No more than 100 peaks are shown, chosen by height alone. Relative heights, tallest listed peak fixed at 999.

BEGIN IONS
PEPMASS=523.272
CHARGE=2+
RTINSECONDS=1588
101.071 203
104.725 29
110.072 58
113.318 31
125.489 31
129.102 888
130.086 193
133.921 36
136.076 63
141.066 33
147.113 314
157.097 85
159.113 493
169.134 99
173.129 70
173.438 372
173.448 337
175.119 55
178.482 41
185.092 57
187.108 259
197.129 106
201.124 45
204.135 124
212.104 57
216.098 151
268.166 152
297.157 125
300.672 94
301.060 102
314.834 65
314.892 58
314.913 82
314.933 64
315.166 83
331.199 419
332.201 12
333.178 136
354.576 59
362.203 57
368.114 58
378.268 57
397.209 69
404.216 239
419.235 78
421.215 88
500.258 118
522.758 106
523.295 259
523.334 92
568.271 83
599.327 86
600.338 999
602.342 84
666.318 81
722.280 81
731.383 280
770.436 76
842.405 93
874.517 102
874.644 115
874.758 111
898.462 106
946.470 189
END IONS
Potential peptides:
1. VSQMPVAEGK (confident)
PTMs: none
Formula: C44H76N12O15S
Theoretical neutral mass: 1044.5274 Da
Matched intensity: 57%
Backbone bonds with an ion: 8 of 9
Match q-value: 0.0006
Protein's organism: Homo sapiens
Residues the ladder does not order: P5-V6
Peak annotations: 101.07 [Imm-Q], 129.10 [y1-H2O], 130.09 [y1-NH3], 147.11 [y1], 159.11 [a2], 169.13 [int(PV-CO)], 187.11 [b2], 197.13 [int(PV)], 204.14 [y2], 216.10 [int(SQ)], 268.17 [int(PVA)], 297.16 [b3-H2O], 300.67 [y6^2], 315.17 [b3], 333.18 [y3], 397.21 [int(PVAE)], 404.22 [y4], 421.22 [y8-H2O^2], 600.34 [y6], 731.38 [y7], 842.41 [b8], 946.47 [y9]

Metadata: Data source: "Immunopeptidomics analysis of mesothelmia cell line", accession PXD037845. Organism of origin: Homo sapiens. The peptides were measured without protease digestion. Tandem mass spectra were obtained on Orbitrap Fusion.